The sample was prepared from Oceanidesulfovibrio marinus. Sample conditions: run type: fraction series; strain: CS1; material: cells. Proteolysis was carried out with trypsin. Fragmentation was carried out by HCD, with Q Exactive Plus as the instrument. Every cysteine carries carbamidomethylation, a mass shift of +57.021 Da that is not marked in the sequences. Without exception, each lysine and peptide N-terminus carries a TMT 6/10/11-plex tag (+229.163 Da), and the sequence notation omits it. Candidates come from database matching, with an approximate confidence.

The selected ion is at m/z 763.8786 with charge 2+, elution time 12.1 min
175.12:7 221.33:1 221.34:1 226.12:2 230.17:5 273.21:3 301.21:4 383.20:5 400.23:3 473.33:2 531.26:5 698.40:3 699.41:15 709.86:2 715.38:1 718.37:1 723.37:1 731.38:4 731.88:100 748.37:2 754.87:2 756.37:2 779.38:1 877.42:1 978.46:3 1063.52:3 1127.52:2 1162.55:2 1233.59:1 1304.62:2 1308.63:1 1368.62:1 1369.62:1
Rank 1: AM[Oxidation]TTEYANPQR (firm, 99%)
PTMs: oxidation on M2
Precursor mass error: +1.9 ppm
Backbone bonds with an ion: 6 of 10
Species: Oceanidesulfovibrio marinus
Residues the ladder does not order: M2-T3, Y6-N8, P9-Q10
Matched peaks: y1 (175.12); cleaved tag (230.17); a1 (273.21); b1 (301.21); y3-NH3 (383.20); y3 (400.23); b5-CH4SO (715.38); parent-CH4SO++ (731.88); y6 (748.37); parent-H2O++ (754.87); b5 (779.38); y7 (877.42); y8 (978.46); b8-CH4SO (1063.52); b8 (1127.52); y10-CH4SO (1162.55)